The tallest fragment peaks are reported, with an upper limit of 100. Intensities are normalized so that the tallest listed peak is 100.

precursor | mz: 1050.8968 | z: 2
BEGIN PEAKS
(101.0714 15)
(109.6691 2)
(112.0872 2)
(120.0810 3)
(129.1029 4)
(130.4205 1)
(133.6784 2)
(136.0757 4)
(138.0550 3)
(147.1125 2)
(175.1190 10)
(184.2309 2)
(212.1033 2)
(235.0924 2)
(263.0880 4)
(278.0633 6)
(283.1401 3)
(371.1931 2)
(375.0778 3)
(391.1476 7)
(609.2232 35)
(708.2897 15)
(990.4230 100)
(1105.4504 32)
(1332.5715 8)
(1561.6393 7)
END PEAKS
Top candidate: LC[Methylthio]QC[Methylthio]NDNIDPNAVGNC[Methylthio]NR [0.99]
Modified residues: methylthio (MMTS) blocking on C2, methylthio (MMTS) blocking on C4 and methylthio (MMTS) blocking on C16
Elemental formula: C78H129N27O29S6
Calculated mass: 2099.7774 Da
Mass error: +0.8 ppm
Share of listed intensity explained: 90%
Bonds covered: 9 of 17
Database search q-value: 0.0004
Observed mass: 2099.779 Da
Residues whose order the peaks leave open: L1-C2, N5-D6, N7-I8, P10-A12, G14-N17
Peak annotations: y9 990.4230; y5 609.2232; y10 1105.4504; immonium Q 101.0714; y6 708.2897; y1 175.1190; y12 1332.5715; b3 391.1476; y14 1561.6393; int C[Methylthio]Q 278.0633; b2 263.0880; int PNA 283.1401; a2 235.0924; int PN 212.1033; immonium R-NH3 112.0872

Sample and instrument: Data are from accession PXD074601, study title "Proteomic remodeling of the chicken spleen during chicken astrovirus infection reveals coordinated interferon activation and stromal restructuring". In terms of species, the sample is from Gallus gallus. The peptides come from proteins digested with trypsin. Instrument used: Q Exactive.